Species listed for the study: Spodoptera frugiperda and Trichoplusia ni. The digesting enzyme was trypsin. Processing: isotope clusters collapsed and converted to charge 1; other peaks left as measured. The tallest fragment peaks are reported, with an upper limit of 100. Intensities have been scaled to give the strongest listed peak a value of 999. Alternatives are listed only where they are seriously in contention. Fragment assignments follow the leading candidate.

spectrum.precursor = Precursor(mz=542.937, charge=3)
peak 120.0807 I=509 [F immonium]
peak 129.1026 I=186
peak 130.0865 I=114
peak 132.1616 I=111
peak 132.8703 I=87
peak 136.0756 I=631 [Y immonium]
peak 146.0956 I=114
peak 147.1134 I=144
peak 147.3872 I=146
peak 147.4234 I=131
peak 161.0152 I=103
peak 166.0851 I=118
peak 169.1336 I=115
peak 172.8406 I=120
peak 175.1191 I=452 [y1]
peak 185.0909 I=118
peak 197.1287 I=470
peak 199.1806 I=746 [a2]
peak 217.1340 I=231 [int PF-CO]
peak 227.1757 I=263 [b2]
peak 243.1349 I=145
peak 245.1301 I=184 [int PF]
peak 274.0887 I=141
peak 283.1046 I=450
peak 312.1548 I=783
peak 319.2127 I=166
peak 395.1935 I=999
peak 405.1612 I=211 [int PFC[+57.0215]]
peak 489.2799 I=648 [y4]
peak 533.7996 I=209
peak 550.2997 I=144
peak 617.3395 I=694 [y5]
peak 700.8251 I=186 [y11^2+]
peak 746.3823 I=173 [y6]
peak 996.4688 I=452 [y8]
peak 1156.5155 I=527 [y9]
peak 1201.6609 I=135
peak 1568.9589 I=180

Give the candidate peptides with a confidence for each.
1. LLPFC[+57.0215]SYEQSNIR - 0.99